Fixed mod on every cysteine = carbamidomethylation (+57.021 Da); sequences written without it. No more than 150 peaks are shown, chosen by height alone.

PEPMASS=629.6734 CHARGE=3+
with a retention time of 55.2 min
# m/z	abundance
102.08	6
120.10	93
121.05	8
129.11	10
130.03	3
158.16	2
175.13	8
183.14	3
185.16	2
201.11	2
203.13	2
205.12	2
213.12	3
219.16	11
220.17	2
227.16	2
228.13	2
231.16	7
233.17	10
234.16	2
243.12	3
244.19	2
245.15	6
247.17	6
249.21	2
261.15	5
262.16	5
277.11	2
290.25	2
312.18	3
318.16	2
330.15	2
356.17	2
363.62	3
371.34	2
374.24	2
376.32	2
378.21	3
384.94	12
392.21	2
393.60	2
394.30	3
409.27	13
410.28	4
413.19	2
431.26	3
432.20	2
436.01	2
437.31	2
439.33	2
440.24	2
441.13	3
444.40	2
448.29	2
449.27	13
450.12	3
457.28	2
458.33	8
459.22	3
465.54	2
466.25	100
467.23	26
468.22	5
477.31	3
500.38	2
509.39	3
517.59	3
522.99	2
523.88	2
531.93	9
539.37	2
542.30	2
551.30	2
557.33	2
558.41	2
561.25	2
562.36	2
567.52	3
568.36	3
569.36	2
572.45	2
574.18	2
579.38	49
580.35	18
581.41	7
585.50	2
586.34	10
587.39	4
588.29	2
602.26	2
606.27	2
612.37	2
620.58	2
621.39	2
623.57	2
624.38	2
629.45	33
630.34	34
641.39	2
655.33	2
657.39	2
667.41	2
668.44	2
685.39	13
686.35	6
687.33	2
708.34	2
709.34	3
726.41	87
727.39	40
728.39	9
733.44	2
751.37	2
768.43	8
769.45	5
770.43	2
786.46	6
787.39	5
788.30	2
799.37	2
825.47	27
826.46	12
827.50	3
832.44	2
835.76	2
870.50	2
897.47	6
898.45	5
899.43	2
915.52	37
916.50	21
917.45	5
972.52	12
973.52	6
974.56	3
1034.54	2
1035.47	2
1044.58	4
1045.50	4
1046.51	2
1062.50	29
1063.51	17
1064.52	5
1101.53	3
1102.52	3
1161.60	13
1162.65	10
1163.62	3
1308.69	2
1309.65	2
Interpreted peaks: 825.47 is y7 | 972.52 is y8 | 457.28 is b4 | 685.39 is b6 | 1161.60 is b10 | 1308.69 is b11 | 768.43 is b7-H2O | 897.47 is b8-H2O | 898.45 is b8-NH3 | 1045.50 is b9-NH3 | 657.39 is a6 | 826.46 is y7 M+1 | 973.52 is y8 M+1 | 1046.51 is b9-NH3 M+1
Peptide: KNLTEVTEFVFLGFSR
Estimated confidence: 90%
Alternative assignments: none in contention
Formula: C88H135N21O25; Calculated monoisotopic mass: 1885.9938 Da; Precursor mass error: +2.4 ppm; Matched intensity: 10%

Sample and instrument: The sample: run type: standard. Fragmentation used: HCD. The sample consists of synthetic peptides.